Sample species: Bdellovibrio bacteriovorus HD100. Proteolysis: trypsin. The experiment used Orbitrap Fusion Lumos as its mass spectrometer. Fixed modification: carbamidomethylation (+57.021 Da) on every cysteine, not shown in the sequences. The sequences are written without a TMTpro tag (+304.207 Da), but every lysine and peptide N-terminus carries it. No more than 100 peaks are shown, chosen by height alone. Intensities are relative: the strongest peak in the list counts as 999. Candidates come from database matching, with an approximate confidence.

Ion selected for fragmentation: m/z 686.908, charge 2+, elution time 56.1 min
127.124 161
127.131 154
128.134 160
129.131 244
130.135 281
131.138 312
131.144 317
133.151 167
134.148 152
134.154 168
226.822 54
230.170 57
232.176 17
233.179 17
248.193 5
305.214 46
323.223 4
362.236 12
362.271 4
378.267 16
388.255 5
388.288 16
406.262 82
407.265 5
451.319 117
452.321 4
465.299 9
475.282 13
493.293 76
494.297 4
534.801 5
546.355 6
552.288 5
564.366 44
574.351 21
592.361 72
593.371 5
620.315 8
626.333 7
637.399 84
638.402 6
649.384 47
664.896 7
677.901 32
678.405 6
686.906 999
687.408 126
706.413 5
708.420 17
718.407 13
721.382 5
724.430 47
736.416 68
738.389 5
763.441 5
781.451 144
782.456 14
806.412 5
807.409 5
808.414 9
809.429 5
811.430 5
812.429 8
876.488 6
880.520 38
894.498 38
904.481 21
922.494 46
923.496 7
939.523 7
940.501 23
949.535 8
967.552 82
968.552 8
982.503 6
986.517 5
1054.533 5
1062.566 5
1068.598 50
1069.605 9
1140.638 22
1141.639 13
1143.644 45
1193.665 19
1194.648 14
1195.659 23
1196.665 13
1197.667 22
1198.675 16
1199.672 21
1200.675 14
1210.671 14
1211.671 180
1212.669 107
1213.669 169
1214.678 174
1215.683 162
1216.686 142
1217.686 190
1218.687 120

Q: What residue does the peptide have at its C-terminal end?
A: Lysine, symbol K.

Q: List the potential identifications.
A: TSVGSWK
Certainty: very high

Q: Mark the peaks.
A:
reporter 127.124
reporter 127.131
reporter 128.134
reporter 129.131
reporter 130.135
reporter 131.138
reporter 131.144
reporter 133.151
reporter 134.148
reporter 134.154
whole tag 305.214
a1 378.267
b1 406.262
b1 isotope 407.265
y1 451.319
y1 isotope 452.321
a2 465.299
b2-H2O 475.282
b2 493.293
b2 isotope 494.297
a3 564.366
b3-H2O 574.351
b3 592.361
y2 637.399
y2 isotope 638.402
b4 649.384
precursor-H2O++ 677.901
precursor-H2O++ isotope 678.405
precursor++ 686.906
precursor++ isotope 687.408
y3-H2O 706.413
a5 708.420
b5-H2O 718.407
y3 724.430
b5 736.416
y4-H2O 763.441
y4 781.451
y4 isotope 782.456
y5 880.520
a6 894.498
b6-H2O 904.481
b6 922.494
b6 isotope 923.496
y6-H2O 949.535
y6 967.552
y6 isotope 968.552